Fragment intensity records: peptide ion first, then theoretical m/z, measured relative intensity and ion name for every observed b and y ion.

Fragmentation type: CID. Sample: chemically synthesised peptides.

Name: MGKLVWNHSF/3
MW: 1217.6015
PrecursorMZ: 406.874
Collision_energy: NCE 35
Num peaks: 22
159.086 3 b3^2
166.086 17 y1
189.069 3 b2
253.118 23 y2
265.162 11 b5^2
317.164 4 b3
345.653 37 y5^2
358.202 28 b6^2
395.188 45 y6^2
415.223 1 b7^2
430.248 4 b4
483.753 21 b8^2
504.220 39 y4
515.777 19 y8^2
527.269 49 b9^2
529.317 20 b5
544.288 999 y9^2
690.299 37 y5
715.396 2 b6
789.368 6 y6
829.439 1 b7
902.452 8 y7

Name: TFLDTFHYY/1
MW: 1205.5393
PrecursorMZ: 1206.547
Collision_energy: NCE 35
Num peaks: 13
345.145 5 y2
362.207 2 b3
477.234 21 b4
482.203 187 y3
578.282 16 b5
629.272 44 y4
725.350 46 b6
730.320 92 y5
845.346 66 y6
862.409 457 b7
958.430 75 y7
1025.473 999 b8
1105.499 8 y8

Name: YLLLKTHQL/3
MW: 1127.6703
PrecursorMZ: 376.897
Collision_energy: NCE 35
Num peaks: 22
132.102 12 y1
199.113 29 y3^2
260.160 39 y2
277.155 155 b2
313.685 30 y5^2
316.213 6 b5^2
366.736 1 b6^2
370.227 78 y6^2
390.239 18 b3
397.219 5 y3
426.769 999 y7^2
435.266 27 b7^2
483.311 395 y8^2
498.267 40 y4
499.295 80 b8^2
503.323 6 b4
626.362 40 y5
631.418 1 b5
732.465 1 b6
739.446 15 y6
852.530 1 y7
869.524 2 b7

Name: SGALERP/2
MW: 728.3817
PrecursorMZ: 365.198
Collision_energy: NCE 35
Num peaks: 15
116.071 109 y1
145.061 241 b2
216.098 457 b3
257.653 16 y4^2
272.172 162 y2
293.171 191 y5^2
307.666 87 b6^2
321.682 31 y6^2
329.182 416 b4
401.214 999 y3
458.225 90 b5
514.298 748 y4
585.336 341 y5
614.326 351 b6
642.357 35 y6